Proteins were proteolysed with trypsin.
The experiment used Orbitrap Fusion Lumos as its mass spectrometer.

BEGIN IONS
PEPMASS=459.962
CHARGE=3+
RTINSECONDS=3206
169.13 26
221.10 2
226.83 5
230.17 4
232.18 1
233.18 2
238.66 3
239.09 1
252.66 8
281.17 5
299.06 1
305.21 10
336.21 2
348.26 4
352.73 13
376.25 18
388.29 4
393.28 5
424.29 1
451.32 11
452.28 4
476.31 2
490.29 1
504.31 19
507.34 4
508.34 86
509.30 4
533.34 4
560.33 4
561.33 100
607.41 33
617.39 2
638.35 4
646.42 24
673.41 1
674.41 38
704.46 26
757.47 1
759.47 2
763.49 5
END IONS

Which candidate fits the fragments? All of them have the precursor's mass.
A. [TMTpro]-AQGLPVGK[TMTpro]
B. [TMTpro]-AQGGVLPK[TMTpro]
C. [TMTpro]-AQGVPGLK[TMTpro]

Choose A, [TMTpro]-AQGLPVGK[TMTpro].

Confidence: 99%
Assignments: 305.21 cleaved tag | 348.26 a1 | 352.73 y4 2+ | 376.25 b1 | 451.32 y1 | 476.31 a2 | 504.31 b2 | 508.34 y2 | 533.34 a3 | 561.33 b3 | 607.41 y3 | 646.42 a4 | 674.41 b4 | 704.46 y4